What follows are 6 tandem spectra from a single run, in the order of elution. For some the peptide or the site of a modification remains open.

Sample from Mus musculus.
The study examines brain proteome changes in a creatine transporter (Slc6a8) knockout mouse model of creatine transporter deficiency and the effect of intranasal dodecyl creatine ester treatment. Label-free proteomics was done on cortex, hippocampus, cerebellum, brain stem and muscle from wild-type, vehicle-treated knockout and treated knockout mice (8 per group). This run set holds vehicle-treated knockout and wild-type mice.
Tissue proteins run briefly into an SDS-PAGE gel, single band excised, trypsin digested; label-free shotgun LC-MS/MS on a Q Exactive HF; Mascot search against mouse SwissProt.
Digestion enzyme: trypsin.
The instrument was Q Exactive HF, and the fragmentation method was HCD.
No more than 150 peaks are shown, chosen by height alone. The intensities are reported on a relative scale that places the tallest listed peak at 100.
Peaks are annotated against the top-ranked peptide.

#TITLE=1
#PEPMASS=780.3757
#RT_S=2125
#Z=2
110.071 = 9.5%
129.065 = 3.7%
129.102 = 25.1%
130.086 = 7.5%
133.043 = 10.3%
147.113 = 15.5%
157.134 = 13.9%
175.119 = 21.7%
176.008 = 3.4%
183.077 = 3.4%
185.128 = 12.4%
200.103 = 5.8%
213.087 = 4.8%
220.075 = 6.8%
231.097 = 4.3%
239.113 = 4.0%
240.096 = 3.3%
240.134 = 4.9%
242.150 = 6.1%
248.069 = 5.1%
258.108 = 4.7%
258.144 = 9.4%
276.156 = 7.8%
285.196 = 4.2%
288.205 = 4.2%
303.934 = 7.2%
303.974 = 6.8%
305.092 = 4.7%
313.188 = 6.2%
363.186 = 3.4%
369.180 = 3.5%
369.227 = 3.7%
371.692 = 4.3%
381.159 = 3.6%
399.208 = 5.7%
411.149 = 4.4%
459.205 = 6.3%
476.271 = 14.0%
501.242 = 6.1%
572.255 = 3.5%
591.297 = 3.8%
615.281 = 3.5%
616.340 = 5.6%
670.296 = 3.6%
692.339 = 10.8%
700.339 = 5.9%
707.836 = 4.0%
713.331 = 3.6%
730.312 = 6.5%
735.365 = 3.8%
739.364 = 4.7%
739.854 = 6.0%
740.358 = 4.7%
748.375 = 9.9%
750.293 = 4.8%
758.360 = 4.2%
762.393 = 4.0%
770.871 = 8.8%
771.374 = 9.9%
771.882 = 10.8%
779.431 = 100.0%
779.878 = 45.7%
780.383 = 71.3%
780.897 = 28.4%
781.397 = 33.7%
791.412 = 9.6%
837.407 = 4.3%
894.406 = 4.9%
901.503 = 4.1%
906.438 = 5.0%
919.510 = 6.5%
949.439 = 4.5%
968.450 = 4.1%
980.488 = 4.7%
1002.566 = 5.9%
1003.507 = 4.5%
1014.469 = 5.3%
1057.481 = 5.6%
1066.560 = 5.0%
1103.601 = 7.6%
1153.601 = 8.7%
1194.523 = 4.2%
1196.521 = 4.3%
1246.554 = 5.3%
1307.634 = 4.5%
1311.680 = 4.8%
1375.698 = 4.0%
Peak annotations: y1 +K (147.11); y2 +E (276.16); y3 +S (363.19); y4 +L (476.27); y5 +D (591.30); y6 +T (692.34); y7 +V (791.41); y8 +K (919.51); y10 +SF (1153.60); y12 +GT (1311.68); b2 +C[+57.0215]S (248.07); b3 +G (305.09); b9 (968.45); y1-H2O (129.10); y1-NH3 (130.09); y2-H2O (258.14); y8-H2O (901.50); a1 (133.04); a2 (220.08); parent-H2O++ (770.87); parent++ (779.88); parent-H2O++ isotope (771.37); parent-H2O++ 2nd isotope (771.88); parent++ isotope (780.38)
Shortlist:
1) C[+57.0215]SGTSFKVTDLSEK picked at isotope +1 [99%]

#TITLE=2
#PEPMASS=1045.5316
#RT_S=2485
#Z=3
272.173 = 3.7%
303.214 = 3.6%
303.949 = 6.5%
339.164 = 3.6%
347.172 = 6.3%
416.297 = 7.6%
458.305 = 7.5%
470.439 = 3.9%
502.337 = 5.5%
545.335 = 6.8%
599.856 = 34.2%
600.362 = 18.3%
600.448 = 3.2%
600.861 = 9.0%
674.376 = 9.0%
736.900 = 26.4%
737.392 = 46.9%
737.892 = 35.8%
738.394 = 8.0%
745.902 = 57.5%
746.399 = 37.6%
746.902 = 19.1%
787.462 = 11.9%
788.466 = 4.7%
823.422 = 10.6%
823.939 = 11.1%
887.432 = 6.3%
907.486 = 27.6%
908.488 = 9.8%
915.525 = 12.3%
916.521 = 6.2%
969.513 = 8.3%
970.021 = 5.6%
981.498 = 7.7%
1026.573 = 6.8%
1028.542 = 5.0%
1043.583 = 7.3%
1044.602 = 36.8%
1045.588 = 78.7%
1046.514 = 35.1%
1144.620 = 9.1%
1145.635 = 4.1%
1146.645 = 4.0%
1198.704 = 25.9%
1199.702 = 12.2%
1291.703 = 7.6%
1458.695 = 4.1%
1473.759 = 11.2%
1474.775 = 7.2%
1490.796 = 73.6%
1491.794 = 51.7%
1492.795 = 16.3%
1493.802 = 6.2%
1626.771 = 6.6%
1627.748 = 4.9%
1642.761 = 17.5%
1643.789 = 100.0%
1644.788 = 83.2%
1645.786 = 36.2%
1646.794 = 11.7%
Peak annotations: no ion series assigned
Shortlist: unassigned

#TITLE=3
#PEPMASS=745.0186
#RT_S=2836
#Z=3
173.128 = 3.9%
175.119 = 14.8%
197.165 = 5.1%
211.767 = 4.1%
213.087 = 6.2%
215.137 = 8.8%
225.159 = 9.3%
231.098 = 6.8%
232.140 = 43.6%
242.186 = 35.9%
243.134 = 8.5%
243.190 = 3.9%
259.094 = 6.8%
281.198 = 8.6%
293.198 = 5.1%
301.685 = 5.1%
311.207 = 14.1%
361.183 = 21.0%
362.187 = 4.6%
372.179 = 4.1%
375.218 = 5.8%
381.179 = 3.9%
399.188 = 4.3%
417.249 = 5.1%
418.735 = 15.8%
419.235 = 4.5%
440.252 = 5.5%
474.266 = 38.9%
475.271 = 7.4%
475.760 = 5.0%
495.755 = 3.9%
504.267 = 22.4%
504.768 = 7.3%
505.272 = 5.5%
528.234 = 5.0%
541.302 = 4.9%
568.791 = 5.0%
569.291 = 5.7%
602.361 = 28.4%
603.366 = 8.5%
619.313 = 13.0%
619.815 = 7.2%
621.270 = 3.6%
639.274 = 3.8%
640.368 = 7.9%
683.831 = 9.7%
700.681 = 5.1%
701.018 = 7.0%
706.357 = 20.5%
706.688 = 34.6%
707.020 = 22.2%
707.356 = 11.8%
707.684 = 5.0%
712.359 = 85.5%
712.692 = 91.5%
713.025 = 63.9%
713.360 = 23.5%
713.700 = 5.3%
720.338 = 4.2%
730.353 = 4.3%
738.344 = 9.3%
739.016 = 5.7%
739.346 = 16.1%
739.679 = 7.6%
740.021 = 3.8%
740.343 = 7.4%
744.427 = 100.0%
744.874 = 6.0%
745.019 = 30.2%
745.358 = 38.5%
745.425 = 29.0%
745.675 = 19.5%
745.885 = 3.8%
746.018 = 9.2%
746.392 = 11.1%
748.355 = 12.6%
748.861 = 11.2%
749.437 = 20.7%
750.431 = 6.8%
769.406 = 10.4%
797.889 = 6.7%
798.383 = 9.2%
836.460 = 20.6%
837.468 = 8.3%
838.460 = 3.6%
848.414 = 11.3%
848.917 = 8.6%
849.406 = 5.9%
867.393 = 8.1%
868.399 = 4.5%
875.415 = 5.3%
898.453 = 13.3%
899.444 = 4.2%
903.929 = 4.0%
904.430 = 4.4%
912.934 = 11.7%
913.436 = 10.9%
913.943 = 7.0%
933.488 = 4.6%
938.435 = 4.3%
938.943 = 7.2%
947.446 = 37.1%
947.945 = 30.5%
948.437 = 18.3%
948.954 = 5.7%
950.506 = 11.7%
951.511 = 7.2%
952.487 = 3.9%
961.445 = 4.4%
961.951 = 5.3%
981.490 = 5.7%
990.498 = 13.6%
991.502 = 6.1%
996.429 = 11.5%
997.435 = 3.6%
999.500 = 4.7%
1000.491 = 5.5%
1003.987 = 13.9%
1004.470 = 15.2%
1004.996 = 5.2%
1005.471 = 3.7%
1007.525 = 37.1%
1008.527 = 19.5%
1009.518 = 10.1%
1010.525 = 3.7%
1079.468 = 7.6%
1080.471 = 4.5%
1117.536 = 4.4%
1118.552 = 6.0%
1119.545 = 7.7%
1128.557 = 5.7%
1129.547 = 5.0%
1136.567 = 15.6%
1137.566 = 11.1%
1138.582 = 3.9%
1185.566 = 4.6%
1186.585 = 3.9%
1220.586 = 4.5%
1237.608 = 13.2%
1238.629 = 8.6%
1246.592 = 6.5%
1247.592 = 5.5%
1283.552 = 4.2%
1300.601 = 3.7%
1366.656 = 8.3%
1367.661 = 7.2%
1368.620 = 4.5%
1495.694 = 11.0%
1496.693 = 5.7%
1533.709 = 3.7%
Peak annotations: y1 +R (175.12); y2 +G (232.14); y3 +E (361.18); y4 +L (474.27); y5 +K (602.36); y5++ (301.69); y6 +F (749.44); y6++ (375.22); y7 +S (836.46); y7++ (418.74); y8 +N (950.51); y8++ (475.76); y9 +G (1007.53); y9++ (504.27); y10 +E (1136.57); y10++ (568.79); y11 +T (1237.61); y11++ (619.31); y12 +E (1366.66); y12++ (683.83); y13 +E (1495.69); y13++ (748.36); y14++ +V (797.89); y15++ +T (848.41); y16++ +E (912.93); b2 +KL (242.19); b5 +S[+79.9663]ET (639.27); b6 +V (738.34); b7 +E (867.39); b8 +E (996.43); b11 +TEG (1283.55); y8-NH3 (933.49); y9-NH3 (990.50); y9-NH3++ (495.76); y10-H2O (1118.55); y10-NH3 (1119.55); y11-NH3 (1220.59); y16-H2O++ (903.93); y17-H3PO4++ (947.45); y18-H3PO4++ (1003.99); b2-NH3 (225.16); b3-H3PO4 (311.21); b4-H3PO4 (440.25); b5-H3PO4 (541.30); b5-H2O (621.27); b6-H3PO4 (640.37); b6-H2O (720.34); b7-H3PO4 (769.41); b8-H3PO4 (898.45); b9-H3PO4 (999.50); b9-H2O (1079.47); b11-H3PO4 (1185.57); b14-H3PO4 (1533.71); parent-H3PO4+++ (712.36); parent-H2O+++ (739.02); parent-NH3+++ (739.35); parent+++ (745.02); int. ET-H2O (213.09); int. LE-CO (215.14); int. ET (231.10); int. LE (243.13); int. EE (259.09); b2 isotope (243.19); y3 isotope (362.19); y7++ isotope (419.24); y4 isotope (475.27); y9++ isotope (504.77); y9++ 2nd isotope (505.27); y10++ isotope (569.29); y5 isotope (603.37); y11++ isotope (619.82); parent-H3PO4+++ isotope (712.69); parent-H3PO4+++ 2nd isotope (713.03); parent-H3PO4+++ 3rd isotope (713.36); parent-NH3+++ isotope (739.68); parent+++ isotope (745.36); y13++ isotope (748.86); y14++ isotope (798.38); y7 isotope (837.47); y15++ isotope (848.92); b7 isotope (868.40); y16-H2O++ isotope (904.43); y16++ isotope (913.44); y16++ 2nd isotope (913.94); y17-H3PO4++ isotope (947.95); y8 isotope (951.51); y9-NH3 isotope (991.50); b8 isotope (997.44); y9 isotope (1008.53); b9-H2O isotope (1080.47); y10 isotope (1137.57); y12 isotope (1367.66); y13 isotope (1496.69)
Shortlist:
1) KLS[+79.9663]ETVEETEGNSFKLEGR [99%]

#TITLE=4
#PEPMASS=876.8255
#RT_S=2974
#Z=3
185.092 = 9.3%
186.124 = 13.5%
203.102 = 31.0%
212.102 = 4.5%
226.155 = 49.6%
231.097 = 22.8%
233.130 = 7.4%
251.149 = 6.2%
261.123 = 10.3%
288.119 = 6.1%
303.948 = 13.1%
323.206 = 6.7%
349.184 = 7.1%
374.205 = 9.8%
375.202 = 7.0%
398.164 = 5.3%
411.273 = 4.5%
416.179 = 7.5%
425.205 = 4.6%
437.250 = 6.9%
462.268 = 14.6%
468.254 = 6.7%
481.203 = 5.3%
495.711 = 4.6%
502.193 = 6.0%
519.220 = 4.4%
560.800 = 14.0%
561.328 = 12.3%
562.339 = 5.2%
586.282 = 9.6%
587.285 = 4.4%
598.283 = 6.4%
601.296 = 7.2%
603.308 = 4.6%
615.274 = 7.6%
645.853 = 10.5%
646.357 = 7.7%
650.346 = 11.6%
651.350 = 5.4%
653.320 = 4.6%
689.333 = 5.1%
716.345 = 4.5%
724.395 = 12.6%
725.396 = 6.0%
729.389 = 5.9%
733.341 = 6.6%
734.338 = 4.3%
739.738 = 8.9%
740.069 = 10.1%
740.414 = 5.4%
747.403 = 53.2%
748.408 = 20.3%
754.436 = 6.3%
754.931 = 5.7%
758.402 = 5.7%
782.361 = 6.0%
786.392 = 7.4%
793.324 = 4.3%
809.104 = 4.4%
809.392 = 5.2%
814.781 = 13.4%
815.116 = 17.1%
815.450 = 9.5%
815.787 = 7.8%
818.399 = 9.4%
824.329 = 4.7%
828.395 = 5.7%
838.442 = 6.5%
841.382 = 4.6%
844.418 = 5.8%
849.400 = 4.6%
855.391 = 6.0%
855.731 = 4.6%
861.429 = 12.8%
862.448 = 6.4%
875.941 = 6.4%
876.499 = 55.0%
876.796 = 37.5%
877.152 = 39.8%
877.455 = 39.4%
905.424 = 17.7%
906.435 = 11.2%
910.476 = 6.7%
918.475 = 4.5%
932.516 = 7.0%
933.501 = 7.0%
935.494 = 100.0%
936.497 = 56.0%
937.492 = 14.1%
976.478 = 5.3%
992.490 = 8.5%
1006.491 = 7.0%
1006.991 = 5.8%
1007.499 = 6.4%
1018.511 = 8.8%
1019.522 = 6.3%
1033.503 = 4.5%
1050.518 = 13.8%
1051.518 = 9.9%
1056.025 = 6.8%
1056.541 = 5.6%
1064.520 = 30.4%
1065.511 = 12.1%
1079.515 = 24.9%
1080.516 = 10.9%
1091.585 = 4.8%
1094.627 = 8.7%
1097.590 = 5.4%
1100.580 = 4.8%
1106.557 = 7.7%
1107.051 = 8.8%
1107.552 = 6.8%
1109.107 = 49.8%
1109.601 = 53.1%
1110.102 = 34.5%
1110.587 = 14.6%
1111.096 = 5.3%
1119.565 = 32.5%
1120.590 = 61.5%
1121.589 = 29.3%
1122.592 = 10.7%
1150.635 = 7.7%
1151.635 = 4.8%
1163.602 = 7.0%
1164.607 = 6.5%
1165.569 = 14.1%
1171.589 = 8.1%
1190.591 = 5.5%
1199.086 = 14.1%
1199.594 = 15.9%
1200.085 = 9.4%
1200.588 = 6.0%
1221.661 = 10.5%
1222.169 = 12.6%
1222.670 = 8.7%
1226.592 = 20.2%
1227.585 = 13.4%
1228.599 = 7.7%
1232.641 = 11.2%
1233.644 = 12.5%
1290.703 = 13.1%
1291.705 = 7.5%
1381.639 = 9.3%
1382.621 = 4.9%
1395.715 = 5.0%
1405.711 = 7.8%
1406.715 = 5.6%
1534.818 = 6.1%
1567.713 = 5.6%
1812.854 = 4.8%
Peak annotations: y3 +YVR (437.25); y5 +SE (653.32); y6 +E (782.36); y7 +K (910.48); y9 +PL (1120.59); y9++ (560.80); y11 +GL (1290.70); y11++ (645.85); y12 +D (1405.71); y19++ (1109.11); y21++ +PK (1221.66); y21+++ (814.78); b2 +GK (186.12); b4 +PK (411.27); b10 (1094.63); b14++ (754.44); y13-H2O++ (758.40); y19-NH3++ (1100.58); y11++ isotope (646.36); b14++ isotope (754.93); y21+++ isotope (815.12); y21+++ 2nd isotope (815.45); y21+++ 3rd isotope (815.79); y19++ isotope (1109.60); y19++ 2nd isotope (1110.10); y9 isotope (1121.59); y9 2nd isotope (1122.59); y21++ isotope (1222.17); y21++ 2nd isotope (1222.67); y11 isotope (1291.71); y12 isotope (1406.72)
Shortlist:
1) GKPKPSISWLKDGLPLKESEYVR picked at isotope +1 [90%]

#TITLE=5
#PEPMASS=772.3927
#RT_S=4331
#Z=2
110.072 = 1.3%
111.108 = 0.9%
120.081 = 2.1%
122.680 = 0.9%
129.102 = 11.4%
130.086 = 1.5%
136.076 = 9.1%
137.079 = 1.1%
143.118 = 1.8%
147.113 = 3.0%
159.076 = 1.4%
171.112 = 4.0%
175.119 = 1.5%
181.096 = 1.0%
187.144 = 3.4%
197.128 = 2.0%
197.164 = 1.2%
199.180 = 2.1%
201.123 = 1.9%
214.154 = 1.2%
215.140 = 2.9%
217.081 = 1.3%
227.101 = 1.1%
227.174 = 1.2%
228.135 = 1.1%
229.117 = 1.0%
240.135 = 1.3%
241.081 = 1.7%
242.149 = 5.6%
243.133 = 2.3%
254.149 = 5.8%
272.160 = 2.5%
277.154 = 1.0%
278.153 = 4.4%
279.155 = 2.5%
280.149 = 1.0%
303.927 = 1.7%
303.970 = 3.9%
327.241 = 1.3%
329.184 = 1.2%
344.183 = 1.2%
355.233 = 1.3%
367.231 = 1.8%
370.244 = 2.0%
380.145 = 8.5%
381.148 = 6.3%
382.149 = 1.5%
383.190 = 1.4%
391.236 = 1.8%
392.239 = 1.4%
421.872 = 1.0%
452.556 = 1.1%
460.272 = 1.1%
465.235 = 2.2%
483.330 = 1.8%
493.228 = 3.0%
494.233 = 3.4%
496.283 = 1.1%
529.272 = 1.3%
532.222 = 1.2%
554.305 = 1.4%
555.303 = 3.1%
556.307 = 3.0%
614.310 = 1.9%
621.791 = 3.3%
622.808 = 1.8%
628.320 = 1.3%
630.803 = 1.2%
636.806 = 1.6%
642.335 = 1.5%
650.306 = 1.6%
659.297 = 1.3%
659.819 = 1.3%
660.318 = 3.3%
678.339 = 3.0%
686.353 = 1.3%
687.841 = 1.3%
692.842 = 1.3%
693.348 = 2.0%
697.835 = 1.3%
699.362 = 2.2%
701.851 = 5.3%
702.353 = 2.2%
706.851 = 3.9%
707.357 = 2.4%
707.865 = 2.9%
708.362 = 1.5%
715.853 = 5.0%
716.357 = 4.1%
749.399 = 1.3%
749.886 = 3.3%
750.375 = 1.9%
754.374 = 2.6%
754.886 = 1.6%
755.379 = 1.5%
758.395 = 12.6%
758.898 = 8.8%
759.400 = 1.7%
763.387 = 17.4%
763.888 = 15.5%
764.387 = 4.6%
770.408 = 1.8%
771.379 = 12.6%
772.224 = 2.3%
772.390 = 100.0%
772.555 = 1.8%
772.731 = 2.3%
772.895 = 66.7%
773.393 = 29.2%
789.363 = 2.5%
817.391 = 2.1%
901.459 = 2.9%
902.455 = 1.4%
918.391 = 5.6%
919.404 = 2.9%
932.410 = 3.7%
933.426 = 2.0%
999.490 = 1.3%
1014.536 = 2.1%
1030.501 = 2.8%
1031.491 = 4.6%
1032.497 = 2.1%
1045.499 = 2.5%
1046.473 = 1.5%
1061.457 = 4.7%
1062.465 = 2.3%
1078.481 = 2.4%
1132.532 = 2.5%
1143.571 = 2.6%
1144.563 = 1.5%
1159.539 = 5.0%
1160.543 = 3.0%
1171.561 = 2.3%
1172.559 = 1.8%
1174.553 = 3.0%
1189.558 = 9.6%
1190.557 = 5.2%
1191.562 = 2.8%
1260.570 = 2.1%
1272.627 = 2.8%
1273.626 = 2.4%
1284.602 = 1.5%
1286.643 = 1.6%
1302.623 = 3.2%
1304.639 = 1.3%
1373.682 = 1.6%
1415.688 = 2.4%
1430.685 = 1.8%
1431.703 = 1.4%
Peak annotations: y1 +K (147.11); y4 +RDE[-18.0106] (529.27); y5 +M (660.32); y6 +E (789.36); y7 +E (918.39); y8 +L (1031.49); y9 +T (1132.53); y10 +G (1189.56); y11 +L (1302.62); b3 +AGL (242.15); b4 +L (355.23); b12 (1286.64); y1-H2O (129.10); y1-NH3 (130.09); y2-H2O (240.14); y10-H2O (1171.56); y11-H2O (1284.60); y12-H2O++ (699.36); a3 (214.15); a4 (327.24); parent-H2O++ (763.39); parent++ (772.39); int. LGT-H2O (254.15); int. LGT (272.16); int. TLE (344.18); int. EMRD (532.22); parent-H2O++ isotope (763.89); parent-H2O++ 2nd isotope (764.39); parent++ isotope (772.90); parent++ 2nd isotope (773.39); y8 isotope (1032.50); y10-H2O isotope (1172.56); y10 isotope (1190.56); y10 2nd isotope (1191.56)
Shortlist:
1) AGLLGTLEEMRDE[-18.0106]K [90%]

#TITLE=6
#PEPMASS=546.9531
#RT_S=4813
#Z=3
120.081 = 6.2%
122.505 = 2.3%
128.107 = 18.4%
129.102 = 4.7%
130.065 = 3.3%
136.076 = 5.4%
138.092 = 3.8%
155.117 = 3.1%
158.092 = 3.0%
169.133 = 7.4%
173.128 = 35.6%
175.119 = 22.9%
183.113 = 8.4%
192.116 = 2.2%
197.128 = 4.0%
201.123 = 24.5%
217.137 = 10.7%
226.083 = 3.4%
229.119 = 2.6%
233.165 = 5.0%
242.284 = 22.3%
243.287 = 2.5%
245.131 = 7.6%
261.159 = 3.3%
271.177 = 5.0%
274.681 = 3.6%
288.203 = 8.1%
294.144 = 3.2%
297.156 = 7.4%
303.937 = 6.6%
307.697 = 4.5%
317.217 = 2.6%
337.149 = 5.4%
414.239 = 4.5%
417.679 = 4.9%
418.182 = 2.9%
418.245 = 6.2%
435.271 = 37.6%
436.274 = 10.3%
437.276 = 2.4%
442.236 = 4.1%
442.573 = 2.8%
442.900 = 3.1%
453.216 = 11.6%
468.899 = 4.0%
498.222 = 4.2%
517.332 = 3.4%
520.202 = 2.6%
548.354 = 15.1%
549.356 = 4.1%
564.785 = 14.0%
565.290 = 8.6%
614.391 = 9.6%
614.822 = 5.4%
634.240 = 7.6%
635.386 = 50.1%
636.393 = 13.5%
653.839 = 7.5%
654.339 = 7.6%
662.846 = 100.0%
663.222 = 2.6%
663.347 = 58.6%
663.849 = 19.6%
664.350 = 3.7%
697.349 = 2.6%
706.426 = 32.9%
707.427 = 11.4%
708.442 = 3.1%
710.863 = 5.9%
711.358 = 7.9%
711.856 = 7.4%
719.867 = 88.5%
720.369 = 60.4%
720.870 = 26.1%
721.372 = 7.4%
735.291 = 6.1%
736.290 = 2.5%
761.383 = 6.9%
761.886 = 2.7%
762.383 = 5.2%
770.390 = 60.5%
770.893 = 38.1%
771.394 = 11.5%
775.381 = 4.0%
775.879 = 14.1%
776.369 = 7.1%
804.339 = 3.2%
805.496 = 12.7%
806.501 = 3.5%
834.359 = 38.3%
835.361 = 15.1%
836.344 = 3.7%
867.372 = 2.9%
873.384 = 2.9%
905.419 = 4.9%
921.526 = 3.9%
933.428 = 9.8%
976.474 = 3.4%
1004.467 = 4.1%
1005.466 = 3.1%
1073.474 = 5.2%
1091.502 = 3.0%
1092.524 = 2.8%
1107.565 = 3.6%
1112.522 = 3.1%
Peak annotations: y1 +R (175.12); y2 +L (288.20); y3 +F (435.27); y4++ +I (274.68); y5 +S (635.39); y6 +A (706.43); y7 +V (805.50); y10++ +GED[+21.9819] (564.79); y12++ +PV (662.85); y12+++ (442.24); y13++ +N (719.87); y14++ +T (770.39); b2 +VT (201.12); b7 (697.35); b8 +D[+21.9819] (834.36); b9 +V (933.43); b10 +A (1004.47); b11 +S (1091.50); y1-NH3 (158.09); y2-NH3 (271.18); y3-NH3 (418.25); y12-H2O++ (653.84); y12-NH3++ (654.34); y13-H2O++ (710.86); y13-NH3++ (711.36); y14-H2O++ (761.38); b2-H2O (183.11); b3-H2O (297.16); a2 (173.13); a10 (976.47); int. PV-CO (169.13); int. PV (197.13); int. IF-CO (233.17); int. IF (261.16); int. PVGED[+21.9819] (520.20); immonium F (120.08); y3 isotope (436.27); y3 2nd isotope (437.28); y12+++ isotope (442.57); y10++ isotope (565.29); y5 isotope (636.39); y12++ isotope (663.35); y12++ 2nd isotope (663.85); y12++ 3rd isotope (664.35); y6 isotope (707.43); y13-NH3++ isotope (711.86); y13++ isotope (720.37); y13++ 2nd isotope (720.87); y13++ 3rd isotope (721.37); y14-H2O++ isotope (761.89); y14++ isotope (770.89); y14++ 2nd isotope (771.39); y7 isotope (806.50); b8 isotope (835.36); b10 isotope (1005.47)
Shortlist:
1) VTNPVGEDVASIFLR, carrying a sodium ion in place of a proton (+21.982 Da) at an undetermined site [90%]